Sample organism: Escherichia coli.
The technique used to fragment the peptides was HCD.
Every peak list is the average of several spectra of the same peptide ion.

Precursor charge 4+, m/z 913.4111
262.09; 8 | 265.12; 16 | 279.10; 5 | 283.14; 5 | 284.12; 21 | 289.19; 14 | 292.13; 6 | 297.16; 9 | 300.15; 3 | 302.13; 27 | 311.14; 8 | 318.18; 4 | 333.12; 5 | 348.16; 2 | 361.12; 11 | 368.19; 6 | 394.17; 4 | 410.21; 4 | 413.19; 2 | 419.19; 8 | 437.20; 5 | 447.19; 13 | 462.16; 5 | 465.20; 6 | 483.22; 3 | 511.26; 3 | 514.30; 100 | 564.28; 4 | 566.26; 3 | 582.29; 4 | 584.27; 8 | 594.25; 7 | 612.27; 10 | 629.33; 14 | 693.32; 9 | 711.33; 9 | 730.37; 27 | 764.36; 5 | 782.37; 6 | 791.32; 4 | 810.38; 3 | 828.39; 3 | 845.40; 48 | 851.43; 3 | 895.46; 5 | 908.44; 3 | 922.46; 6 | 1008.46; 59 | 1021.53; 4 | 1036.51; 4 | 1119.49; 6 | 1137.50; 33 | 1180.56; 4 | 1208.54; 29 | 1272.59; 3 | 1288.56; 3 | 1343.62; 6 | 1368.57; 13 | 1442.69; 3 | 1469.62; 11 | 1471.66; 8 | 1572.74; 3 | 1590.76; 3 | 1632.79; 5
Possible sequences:
- AETYFVALDDTGHVINSGYQTC[Carbamidomethyl]AEYDTDPQAAK (prob. 99%)
PTMs: carbamidomethylation on C22
Elemental formula: C158H232N40O58S
Monoisotopic mass: 3649.6155 Da
Share of listed intensity explained: 86%
Backbone bonds with an ion: 17 of 32
From protein: Osmotically-inducible putative lipoprotein OsmE (osmE, P0ADB1)
Species: Escherichia coli
Order not fixed by the main ion series: A1-T3, D9-I15, N16-Q20, P29-Q30, A31-K33
Matched peaks: y5 (514.30), y9 (1008.46), y8 (845.40), y10 (1137.50), y11 (1208.54), y7 (730.37), b3 (302.13), b3-H2O (284.12), TY internal (265.12), y6 (629.33), y3 (289.19), y12 (1368.57), b4-H2O (447.19), C[Carbamidomethyl]AE internal (361.12), y13 (1469.62), b5 (612.27), PQA internal (297.16), b6-H2O (693.32), b6 (711.33), TC[Carbamidomethyl] internal (262.09), a5 (584.27), YF internal (311.14), b5-H2O (594.25), y10-H2O (1119.49), PQAA internal (368.19), b4 (465.20), YQ internal (292.13), b7 (782.37), TC[Carbamidomethyl]AE internal (462.16), TC[Carbamidomethyl]A internal (333.12), YF-CO internal (283.14), b15 (1632.79), b7-H2O (764.36), a4 (437.20), YD internal (279.10), b8 (895.46), FVA internal (318.18), YFV internal (410.21), TYFV internal (511.26), ALD internal (300.15)